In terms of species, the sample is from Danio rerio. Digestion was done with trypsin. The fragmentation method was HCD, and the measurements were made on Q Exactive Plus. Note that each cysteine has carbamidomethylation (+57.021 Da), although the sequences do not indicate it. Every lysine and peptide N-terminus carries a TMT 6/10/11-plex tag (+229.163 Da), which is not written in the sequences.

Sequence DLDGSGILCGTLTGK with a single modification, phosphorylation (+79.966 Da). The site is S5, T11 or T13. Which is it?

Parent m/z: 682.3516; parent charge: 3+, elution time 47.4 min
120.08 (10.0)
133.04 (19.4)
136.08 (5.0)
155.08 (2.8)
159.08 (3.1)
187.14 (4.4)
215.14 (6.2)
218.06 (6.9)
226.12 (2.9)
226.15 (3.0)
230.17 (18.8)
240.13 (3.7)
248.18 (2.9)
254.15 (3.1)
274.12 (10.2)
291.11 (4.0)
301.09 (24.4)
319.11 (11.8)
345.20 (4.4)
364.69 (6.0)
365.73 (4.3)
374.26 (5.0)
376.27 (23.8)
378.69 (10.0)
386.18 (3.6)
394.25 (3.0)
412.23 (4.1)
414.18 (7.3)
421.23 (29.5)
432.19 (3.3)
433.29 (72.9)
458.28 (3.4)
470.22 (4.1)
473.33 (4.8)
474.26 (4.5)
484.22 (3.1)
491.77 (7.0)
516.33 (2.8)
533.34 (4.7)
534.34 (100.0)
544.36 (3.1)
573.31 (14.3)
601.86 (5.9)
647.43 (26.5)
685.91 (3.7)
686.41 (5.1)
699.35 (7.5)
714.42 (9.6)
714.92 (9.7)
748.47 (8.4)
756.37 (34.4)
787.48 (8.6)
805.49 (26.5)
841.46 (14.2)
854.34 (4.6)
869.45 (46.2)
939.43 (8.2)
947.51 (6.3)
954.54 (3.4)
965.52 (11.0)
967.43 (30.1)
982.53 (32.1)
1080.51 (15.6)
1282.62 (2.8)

site: S5 | peptide: DLDGS(ph)GILCGTLTGK. It is S5, and not T11, that fits y6 at 805.49, b7 at 967.43 and b8 at 1080.51. The signal assigned to y3 at 534.34, y4 at 647.43 and b7 at 967.43 is compatible with S5 and not with T13.

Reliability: confident
Fragment assignments:
y1: 376.27
y2: 433.29
y3: 534.34
y4: 647.43
y5: 748.47
y6: 805.49
y7: 965.52
b1: 345.20
b2: 458.28
b3: 573.31
b6: 854.34
b7: 967.43
b8: 1080.51
y3-H2O: 516.33
y5-H2O^2: 365.73
y6-H2O: 787.48
y6-H2O^2: 394.25
y7-H2O: 947.51
y7-H2O^2: 474.26
b5-H3PO4: 699.35
b6-H3PO4: 756.37
b7-H3PO4: 869.45
b8-H3PO4: 982.53
a7: 939.43
int. GT: 159.08
int. TL-CO: 187.14
int. TL: 215.14
int. CG: 218.06
int. LC: 274.12
int. CGT-H2O: 301.09
int. CGT: 319.11
int. LCGT: 432.19
imm(C(cam)): 133.04
tag ion: 230.17